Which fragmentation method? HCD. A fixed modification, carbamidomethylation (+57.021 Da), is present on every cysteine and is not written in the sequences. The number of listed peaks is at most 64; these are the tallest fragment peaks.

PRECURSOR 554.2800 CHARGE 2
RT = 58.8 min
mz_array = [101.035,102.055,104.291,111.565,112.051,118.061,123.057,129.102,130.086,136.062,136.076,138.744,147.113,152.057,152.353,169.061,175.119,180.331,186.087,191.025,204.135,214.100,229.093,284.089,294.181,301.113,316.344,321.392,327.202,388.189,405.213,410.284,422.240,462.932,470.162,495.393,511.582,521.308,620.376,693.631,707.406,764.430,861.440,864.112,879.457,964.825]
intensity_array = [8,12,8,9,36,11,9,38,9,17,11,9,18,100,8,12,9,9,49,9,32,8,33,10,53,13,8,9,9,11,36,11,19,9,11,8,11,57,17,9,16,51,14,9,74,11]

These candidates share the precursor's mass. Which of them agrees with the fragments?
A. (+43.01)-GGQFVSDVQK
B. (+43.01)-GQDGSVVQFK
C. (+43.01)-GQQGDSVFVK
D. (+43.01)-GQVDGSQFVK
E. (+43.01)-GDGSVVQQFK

Candidate B: (+43.01)-GQDGSVVQFK.

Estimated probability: 90%
What each peak is:
ion	m/z
y8	879.457
y4	521.308
y2	294.181
y7	764.430
y1-H2O	129.102
y3-NH3	405.213
b2	229.093
y3	422.240
y1	147.113
y5	620.376
y6	707.406
y8-H2O	861.440
internal QDG	301.113
b5-H2O	470.162
y1-NH3	130.086
internal VVQ	327.202
b1	101.035